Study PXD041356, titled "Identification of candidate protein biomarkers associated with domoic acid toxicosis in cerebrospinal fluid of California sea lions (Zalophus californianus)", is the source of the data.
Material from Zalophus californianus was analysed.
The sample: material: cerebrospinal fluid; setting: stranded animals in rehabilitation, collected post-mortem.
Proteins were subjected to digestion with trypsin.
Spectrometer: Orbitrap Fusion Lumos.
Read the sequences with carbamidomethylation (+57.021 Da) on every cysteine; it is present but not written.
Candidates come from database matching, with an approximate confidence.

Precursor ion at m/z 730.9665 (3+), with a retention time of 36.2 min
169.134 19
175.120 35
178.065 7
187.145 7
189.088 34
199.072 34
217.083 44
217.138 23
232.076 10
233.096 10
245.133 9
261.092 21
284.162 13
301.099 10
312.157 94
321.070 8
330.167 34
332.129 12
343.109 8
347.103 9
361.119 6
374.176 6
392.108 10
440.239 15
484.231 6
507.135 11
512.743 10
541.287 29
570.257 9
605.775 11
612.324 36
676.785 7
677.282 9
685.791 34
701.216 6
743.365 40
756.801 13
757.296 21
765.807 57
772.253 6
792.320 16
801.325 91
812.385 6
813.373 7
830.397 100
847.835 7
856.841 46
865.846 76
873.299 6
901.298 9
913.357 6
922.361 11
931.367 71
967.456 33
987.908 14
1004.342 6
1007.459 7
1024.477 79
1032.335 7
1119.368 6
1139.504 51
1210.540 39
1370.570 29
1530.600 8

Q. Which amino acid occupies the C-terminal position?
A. Arginine, i.e. R.

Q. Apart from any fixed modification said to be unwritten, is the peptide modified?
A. No, none.

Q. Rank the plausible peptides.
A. DTLMEACCADGHSMATQHR, 0.99

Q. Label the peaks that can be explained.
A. y1+ at 175.120, a2+ at 189.088, b2-H2O+ at 199.072, b2+ at 217.083, internal-LM-CO at 217.138, internal-AC at 232.076, internal-ME-CO at 233.096, internal-LM at 245.133, internal-ME at 261.092, b3-H2O+ at 312.157, internal-CC at 321.070, b3+ at 330.167, internal-MEA at 332.129, internal-EAC-H2O at 343.109, internal-CAD at 347.103, internal-EAC at 361.119, internal-LME at 374.176, internal-ACC at 392.108, y3+ at 440.239, y8++ at 484.231, internal-CCAD at 507.135, y9++ at 512.743, y4+ at 541.287, y10++ at 570.257, y11++ at 605.775, y5+ at 612.324, y12-H2O++ at 676.785, y12-NH3++ at 677.282, y12++ at 685.791, y6+ at 743.365, y13-H2O++ at 756.801, y13-NH3++ at 757.296, y13++ at 765.807, y14-H2O++ at 792.320, y14++ at 801.325, y7-H2O+ at 812.385, y7-NH3+ at 813.373, y7+ at 830.397, y15-H2O++ at 856.841, y15++ at 865.846, y16-H2O++ at 922.361, y16++ at 931.367, y8+ at 967.456, y17++ at 987.908, y9-NH3+ at 1007.459, y9+ at 1024.477, y10+ at 1139.504, y11+ at 1210.540, y12+ at 1370.570, y13+ at 1530.600